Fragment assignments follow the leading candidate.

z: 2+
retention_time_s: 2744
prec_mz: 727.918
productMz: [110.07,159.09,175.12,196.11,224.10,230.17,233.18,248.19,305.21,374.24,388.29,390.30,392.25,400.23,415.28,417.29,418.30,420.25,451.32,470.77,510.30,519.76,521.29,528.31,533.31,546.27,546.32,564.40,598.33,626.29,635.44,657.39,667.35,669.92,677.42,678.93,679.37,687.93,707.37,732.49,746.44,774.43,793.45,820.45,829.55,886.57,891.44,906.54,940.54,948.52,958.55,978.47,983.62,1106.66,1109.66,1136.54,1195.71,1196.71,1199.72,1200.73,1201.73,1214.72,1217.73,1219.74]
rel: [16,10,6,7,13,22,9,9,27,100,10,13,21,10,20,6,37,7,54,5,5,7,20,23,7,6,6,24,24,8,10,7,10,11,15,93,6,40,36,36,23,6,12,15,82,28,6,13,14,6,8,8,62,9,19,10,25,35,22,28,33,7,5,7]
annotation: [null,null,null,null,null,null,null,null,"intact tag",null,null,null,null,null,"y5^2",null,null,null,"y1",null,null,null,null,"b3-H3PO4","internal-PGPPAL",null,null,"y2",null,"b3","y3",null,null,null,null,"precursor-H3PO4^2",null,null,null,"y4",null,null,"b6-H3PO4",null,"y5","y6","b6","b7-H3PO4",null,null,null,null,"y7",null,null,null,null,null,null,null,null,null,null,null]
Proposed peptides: {"[TMTpro]-S[Phospho]PGPPALK[TMTpro]": 0.99}
Molecular formula: C51[13C]14H110N11[15N]4O19P; Calculated mass: 1453.8191 Da; Cleavages seen: 7 of 7; Precursor neutral mass: 1453.821 Da; Residues the ladder does not order: none

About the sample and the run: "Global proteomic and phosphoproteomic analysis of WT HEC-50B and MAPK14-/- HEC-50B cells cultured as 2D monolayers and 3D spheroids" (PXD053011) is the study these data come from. The sample analysed here came from Homo sapiens. Sample details: strain: HEC-50B; material: cells; time: 12 days culture; extract: phosphopeptides (Fe-NTA enrichment); mixed conditions: wild type and MAPK14 knockout, 2D monolayer and 3D spheroid; fraction: 2. The protease here was trypsin. Instrument: Orbitrap Exploris 480, HCD.